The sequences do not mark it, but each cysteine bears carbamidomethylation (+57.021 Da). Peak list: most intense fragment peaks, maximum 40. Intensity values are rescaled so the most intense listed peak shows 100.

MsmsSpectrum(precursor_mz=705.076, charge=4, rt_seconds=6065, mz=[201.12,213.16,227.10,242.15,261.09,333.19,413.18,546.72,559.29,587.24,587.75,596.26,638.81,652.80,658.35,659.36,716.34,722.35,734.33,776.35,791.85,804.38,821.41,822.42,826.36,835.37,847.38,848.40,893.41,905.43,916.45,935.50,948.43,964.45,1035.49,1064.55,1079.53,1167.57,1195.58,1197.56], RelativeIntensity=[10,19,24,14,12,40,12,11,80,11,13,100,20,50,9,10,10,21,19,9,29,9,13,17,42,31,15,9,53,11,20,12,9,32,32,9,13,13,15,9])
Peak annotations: 201.12 is int(SI); 227.10 is int(PE); 333.19 is y2; 413.18 is int(PEW); 559.29 is y4; 587.75 is b12-NH3++; 596.26 is b12++; 652.80 is b13++; 722.35 is y5; 734.33 is b14++; 776.35 is b8; 791.85 is b15++; 826.36 is b16-H2O++; 835.37 is b16++; 847.38 is b9; 893.41 is y7; 948.43 is b10; 964.45 is y8; 1035.49 is y9
Candidate: VGGSNHSHATQDLYDSIAAGNYPEWK
Reliability: 99%
Alternative assignments: none
Modified residues: none; Elemental formula: C123H177N35O42; Monoisotopic mass: 2816.2790 Da; Observed mass: 2816.275 Da

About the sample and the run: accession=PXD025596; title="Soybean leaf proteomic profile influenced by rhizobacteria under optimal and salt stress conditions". The sample originates from Glycine max. Sample conditions: material: leaf; setting: growth chamber, vermiculite; time: 28 days after planting. Peptides were generated by digestion with trypsin. Note that the instrument was Q Exactive HF.